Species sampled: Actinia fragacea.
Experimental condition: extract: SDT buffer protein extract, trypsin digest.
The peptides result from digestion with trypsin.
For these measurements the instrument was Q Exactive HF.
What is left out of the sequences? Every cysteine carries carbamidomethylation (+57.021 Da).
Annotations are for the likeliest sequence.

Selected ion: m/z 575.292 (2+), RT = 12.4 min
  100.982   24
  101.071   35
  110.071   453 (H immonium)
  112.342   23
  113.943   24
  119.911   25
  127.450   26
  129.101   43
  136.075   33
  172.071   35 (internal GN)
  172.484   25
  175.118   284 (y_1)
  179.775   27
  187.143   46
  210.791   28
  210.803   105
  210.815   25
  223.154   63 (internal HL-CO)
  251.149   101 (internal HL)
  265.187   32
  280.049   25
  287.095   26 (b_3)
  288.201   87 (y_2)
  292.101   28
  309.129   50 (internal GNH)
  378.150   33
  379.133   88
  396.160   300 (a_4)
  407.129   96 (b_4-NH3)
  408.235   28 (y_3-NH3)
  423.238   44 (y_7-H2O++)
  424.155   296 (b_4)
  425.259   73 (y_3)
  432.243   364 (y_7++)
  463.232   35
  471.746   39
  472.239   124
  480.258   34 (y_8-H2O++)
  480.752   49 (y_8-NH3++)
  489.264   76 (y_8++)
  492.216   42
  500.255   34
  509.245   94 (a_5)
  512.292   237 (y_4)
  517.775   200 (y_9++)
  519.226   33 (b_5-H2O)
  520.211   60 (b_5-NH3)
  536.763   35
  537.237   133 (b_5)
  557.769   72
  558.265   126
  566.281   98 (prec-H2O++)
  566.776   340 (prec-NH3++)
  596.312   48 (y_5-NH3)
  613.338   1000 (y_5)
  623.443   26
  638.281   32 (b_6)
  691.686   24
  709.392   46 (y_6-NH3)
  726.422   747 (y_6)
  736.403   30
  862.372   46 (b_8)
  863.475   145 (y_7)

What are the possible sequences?
#1 DGNHLTSHLR (99%)

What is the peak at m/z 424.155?
Peak at m/z 424.155, assigned b_4: the first 4 residues (DGNH), charge 1+.

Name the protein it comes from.
GFP-like non-fluorescent chromoprotein FP595 (LOC116302120, A0A6P8ILA5, Actinia tenebrosa), residues 166 to 175 (shared; other genes: 5).

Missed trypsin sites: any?
No.